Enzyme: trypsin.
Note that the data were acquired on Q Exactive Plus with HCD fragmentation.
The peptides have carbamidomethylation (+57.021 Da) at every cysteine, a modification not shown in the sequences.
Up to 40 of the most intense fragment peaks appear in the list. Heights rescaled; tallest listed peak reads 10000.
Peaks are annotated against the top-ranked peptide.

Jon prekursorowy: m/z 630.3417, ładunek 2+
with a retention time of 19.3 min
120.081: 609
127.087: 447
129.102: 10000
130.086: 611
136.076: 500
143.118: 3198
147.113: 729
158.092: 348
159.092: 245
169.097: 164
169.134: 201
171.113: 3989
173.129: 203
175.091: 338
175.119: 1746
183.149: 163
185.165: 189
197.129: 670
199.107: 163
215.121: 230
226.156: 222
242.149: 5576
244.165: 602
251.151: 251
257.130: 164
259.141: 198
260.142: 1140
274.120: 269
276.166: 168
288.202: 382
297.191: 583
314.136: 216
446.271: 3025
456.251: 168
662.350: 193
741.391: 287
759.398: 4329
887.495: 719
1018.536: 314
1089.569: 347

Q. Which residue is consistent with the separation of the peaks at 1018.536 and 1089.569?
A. A difference of 71.033 is observed; it matches alanine (A), residue mass 71.037.

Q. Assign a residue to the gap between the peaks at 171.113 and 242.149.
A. It works out to 71.036, which fits alanine (A) (residue mass 71.037).

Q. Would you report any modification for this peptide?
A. No, none.

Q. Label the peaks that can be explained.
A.
- a2, 143.118
- y1-NH3, 158.092
- b2, 171.113
- y1, 175.119
- internal-PT, 199.107
- internal-KP, 226.156
- b3, 242.149
- y2-NH3, 259.141
- internal-MK, 260.142
- y2, 276.166
- internal-PTD, 314.136
- y4, 446.271
- y6, 662.350
- y7-H2O, 741.391
- y7, 759.398
- y8, 887.495
- y9, 1018.536
- y10, 1089.569

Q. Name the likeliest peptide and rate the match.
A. {"AVAMKPTDGLTR": "near certain"}